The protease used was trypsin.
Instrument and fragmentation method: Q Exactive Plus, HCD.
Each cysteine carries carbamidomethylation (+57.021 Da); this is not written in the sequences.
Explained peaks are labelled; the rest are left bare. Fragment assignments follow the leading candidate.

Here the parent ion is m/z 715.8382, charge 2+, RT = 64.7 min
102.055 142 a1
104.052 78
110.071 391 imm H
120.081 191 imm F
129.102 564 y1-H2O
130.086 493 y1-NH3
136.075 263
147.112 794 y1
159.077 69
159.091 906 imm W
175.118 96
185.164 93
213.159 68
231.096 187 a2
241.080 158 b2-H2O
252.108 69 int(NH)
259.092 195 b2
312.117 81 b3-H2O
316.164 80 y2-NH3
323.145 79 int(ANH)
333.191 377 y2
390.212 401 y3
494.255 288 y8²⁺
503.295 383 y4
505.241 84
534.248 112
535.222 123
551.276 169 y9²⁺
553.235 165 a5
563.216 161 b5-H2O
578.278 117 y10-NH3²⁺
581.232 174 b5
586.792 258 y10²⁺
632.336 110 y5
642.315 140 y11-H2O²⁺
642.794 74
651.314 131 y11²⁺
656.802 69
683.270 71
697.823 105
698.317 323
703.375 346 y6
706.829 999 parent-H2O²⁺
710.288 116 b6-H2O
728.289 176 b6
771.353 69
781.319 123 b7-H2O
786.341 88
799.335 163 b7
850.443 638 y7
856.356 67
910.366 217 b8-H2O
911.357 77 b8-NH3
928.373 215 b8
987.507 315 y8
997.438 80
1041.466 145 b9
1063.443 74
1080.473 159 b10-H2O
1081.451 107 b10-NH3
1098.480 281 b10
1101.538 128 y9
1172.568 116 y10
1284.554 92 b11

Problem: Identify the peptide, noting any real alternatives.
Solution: EEANHFAELGWK
Confidence: high

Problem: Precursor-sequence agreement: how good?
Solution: By calculation the m/z is 715.8386, which means an error of -0.5 ppm.